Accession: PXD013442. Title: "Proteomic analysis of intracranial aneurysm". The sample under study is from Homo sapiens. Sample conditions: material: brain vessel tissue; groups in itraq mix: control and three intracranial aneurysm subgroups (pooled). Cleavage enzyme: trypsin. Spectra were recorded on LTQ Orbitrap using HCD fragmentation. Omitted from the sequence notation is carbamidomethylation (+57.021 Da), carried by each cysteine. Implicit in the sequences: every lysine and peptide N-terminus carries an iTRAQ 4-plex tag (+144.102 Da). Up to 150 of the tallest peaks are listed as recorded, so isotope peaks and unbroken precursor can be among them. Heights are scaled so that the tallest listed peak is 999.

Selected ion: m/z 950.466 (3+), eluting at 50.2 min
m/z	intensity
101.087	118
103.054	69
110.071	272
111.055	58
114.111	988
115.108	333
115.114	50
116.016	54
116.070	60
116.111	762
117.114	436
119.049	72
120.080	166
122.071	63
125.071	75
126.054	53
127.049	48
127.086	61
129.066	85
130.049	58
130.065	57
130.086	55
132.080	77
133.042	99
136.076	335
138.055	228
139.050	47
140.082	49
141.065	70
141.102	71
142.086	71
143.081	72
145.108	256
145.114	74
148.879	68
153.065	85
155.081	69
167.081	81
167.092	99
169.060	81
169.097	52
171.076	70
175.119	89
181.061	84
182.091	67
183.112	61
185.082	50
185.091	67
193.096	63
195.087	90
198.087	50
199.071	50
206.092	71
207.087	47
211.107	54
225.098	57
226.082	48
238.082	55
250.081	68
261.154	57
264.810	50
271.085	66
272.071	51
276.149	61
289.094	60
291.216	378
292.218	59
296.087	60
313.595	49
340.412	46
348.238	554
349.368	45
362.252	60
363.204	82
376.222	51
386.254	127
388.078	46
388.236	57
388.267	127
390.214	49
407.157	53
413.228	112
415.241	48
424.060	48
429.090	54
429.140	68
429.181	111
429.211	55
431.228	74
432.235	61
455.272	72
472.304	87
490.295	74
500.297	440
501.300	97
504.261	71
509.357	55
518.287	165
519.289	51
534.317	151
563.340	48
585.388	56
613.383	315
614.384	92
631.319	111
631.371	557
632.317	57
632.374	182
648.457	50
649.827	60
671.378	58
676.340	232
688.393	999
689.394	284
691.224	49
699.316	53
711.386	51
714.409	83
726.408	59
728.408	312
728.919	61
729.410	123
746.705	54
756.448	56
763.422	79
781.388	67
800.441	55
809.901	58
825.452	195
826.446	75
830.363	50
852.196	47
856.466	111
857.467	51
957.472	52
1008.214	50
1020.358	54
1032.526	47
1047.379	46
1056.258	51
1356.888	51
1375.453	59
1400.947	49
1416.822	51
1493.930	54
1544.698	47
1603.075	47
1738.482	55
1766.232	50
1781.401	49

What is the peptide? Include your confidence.
IQNLDQSCQGTYICQAHGPWGK
How sure: 0.99

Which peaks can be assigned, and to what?
291.216 (y(1)) | 348.238 (y(2)) | 534.317 (y(3)) | 631.371 (y(4)) | 688.393 (y(5)) | 825.452 (y(6)) | 413.228 (y(6)++) | 781.388 (y(12)++) | 809.901 (y(13)++) | 386.254 (b(2)) | 500.297 (b(3)) | 613.383 (b(4)) | 728.408 (b(5)) | 856.466 (b(6)) | 504.261 (y(8)-NH3++) | 711.386 (b(5)-NH3) | 472.304 (a(3)) | 585.388 (a(4)) | 127.086 (internal GP-CO) | 155.081 (internal GP) | 167.092 (internal HG-CO) | 195.087 (internal HG) | 110.071 (Imm-H) | 133.042 (Imm-C(cam)) | 136.076 (Imm-Y) | 145.108 (intact tag) | 114.111 (reporter ion) | 115.108 (reporter ion) | 115.114 (reporter ion) | 116.111 (reporter ion) | 117.114 (reporter ion) | 292.218 (y(1) 13C) | 501.300 (b(3) 13C) | 614.384 (b(4) 13C) | 632.374 (y(4) 13C) | 689.394 (y(5) 13C) | 729.410 (b(5) 13C) | 857.467 (b(6) 13C)